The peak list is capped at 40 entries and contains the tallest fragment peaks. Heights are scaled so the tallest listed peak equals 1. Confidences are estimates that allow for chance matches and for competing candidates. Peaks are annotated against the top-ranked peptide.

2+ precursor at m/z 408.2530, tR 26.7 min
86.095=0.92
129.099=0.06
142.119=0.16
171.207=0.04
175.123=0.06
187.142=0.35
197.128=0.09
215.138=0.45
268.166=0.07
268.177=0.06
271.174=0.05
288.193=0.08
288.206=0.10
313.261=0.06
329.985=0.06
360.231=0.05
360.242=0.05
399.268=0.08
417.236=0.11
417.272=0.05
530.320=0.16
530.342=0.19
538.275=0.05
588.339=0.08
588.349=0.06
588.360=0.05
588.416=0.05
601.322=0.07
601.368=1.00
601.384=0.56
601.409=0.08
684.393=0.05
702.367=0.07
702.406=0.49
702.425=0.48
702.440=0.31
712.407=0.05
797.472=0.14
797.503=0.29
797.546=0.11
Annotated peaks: y2 288.206 | y4 530.320 | y5 601.368 | y6 702.406 | b2 215.138 | b4 399.268 | y2-NH3 271.174 | y6-H2O 684.393 | b2-H2O 197.128 | b3-H2O 268.166 | a2 187.142 | Imm-L/I 86.095
Sequences that fit:
1. ITALELR: 0.98
Modifications: none | Chemical formula: C36H66N10O11 | Monoisotopic mass: 814.4913 Da | Precursor error: +0.2 ppm | Bond coverage: 5 of 6 | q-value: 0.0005 | Measured neutral mass: 814.491 Da | Stretches of unproven order: L6-R7

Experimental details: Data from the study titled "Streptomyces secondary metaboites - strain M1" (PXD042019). organism=Streptomyces globisporus. Recorded for this sample: strain: M1 (rhizosphere isolate); material: mycelium (intracellular proteins); time: 3 days; extract: tryptic/Lys-C peptides of TCA-precipitated protein. Enzymatic digestion was performed using trypsin. The measurements were made on TripleTOF 5600.